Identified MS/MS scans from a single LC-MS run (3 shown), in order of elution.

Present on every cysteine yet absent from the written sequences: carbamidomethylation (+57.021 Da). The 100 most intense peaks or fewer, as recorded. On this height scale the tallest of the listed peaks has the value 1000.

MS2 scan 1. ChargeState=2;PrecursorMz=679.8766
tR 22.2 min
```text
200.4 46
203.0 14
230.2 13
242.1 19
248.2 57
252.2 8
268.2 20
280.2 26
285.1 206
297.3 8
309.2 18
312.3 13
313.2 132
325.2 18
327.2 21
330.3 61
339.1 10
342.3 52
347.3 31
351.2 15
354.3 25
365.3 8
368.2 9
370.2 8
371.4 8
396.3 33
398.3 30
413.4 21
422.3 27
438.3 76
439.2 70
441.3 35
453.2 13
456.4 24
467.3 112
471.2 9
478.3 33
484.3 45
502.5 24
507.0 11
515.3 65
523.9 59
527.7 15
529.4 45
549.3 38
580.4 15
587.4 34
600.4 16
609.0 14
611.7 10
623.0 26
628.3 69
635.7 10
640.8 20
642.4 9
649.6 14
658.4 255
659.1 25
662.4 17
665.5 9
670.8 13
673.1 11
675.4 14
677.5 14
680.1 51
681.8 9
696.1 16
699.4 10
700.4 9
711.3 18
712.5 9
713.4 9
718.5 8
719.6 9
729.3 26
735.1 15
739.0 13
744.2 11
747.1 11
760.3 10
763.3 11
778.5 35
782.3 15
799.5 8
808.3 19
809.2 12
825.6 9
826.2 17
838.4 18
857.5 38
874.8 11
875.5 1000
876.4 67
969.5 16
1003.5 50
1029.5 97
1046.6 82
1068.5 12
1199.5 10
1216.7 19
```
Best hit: AAGLK[Carbamyl]PTQAMVTK [90%]
Formula: C58H103N17O18S; Theoretical neutral mass: 1357.7388 Da; Measured neutral mass: 1357.739 Da; Order not fixed by the main ion series: A1-L4, T7-Q8, T12-K13
Peak identities: 875.5 (y8), 285.1 (a4), 313.2 (b4), 467.3 (b5-NH3), 1029.5 (y9-NH3), 1046.6 (y9), 438.3 (y8(2+)), 876.4 (y8 isotope), 523.9 (y9(2+)), 248.2 (y2), 484.3 (b5), 549.3 (y5), 857.5 (y8-H2O), 778.5 (y7), 478.3 (y4), 347.3 (y3), 456.4 (a5)

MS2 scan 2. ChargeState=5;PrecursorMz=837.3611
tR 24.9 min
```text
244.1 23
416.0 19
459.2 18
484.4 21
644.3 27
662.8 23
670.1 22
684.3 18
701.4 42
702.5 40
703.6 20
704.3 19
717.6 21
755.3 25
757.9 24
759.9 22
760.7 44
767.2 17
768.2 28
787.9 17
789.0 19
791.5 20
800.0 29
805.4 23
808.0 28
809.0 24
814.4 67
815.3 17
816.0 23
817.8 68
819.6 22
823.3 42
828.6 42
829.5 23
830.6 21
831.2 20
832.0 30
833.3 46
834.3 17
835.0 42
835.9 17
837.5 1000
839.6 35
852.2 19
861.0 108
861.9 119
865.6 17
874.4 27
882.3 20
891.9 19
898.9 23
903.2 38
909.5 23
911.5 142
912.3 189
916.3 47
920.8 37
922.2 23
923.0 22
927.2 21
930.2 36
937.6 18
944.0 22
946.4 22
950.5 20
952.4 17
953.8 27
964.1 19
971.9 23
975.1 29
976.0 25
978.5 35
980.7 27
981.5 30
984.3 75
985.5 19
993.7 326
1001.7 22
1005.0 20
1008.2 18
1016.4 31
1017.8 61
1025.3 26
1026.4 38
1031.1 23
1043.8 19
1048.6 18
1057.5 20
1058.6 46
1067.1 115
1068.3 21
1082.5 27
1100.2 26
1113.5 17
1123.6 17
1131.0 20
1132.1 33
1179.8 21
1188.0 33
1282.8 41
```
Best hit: KNQLCGLCGNNDDESTNEFYTSDNTETKDIEEFHR picked at isotope +2 [85%]; KNQLCGLCGNNDDESTNEFYTSDN[Deamidated]TETKDIEEFHR picked at isotope +1 [10%]
The extra dalton could be deamidation or an isotope peak.
Formula: C171H258N50O69S2; Theoretical neutral mass: 4179.7658 Da; Measured neutral mass: 4181.769 Da (M+2 peak); Order not fixed by the main ion series: K1-L4, C8-N11, D12-T16, E18-Y20, S22-E32, F33-R35
Peak identities (best match): 911.5 (y15(2+)), 861.0 (y14(2+)), 814.4 (b7), 701.4 (b6), 1188.0 (y19(2+)), 1016.4 (b18-H2O(2+)), 975.1 (y24(3+)), 644.3 (b5), 484.4 (b4), 1131.0 (y18(2+)), 459.2 (y3), 684.3 (b6-NH3), 815.3 (b7 isotope)

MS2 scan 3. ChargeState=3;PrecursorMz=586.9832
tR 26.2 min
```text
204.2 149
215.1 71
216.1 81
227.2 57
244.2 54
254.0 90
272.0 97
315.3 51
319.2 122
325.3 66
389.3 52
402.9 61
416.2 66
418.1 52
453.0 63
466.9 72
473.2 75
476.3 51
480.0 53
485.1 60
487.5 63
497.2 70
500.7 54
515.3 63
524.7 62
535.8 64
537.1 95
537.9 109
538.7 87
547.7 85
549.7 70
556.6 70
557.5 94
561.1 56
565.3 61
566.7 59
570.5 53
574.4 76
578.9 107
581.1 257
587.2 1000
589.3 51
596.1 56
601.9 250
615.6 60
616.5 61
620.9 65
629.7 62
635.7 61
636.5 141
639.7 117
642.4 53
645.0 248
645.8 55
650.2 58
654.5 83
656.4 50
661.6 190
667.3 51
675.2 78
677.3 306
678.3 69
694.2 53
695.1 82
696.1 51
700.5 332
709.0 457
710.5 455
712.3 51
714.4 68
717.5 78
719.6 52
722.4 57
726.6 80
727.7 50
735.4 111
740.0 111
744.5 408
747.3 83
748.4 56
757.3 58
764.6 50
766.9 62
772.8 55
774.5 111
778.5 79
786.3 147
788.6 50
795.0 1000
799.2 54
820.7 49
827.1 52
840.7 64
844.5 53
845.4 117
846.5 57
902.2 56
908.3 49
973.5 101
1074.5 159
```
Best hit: AVTAQDVTQALSRVN[Deamidated]GK [98%]
Formula: C73H127N23O27; Theoretical neutral mass: 1757.9272 Da; Measured neutral mass: 1757.928 Da; Order not fixed by the main ion series: A1-V2, D6-V7, G16-K17
Peak identities: 795.0 (y15(2+)), 709.0 (y13(2+)), 744.5 (y14(2+)), 581.1 (parent-H2O(3+)), 645.0 (y12(2+)), 661.6 (y6), 1074.5 (y10), 204.2 (y2), 786.3 (b8), 319.2 (y3), 845.4 (y8), 735.4 (y14-H2O(2+)), 774.5 (y7), 537.9 (y10(2+)), 973.5 (y9), 272.0 (b3), 254.0 (b3-H2O), 574.4 (y5), 846.5 (y8 isotope), 244.2 (a3), 418.1 (y4), 667.3 (b7-H2O)

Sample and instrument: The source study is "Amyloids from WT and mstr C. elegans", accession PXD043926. The sample under study is from Caenorhabditis elegans. Recorded for this sample: strain: N2; genotype: wild type; material: whole worms; time: young adult; extract: amyloid enrichment (water-recovered, NaCl-precipitated insoluble fraction). enzyme=trypsin. Instrument: Orbitrap Fusion Lumos, HCD. Fragments were measured at unit resolution, so match them within 0.5 m/z.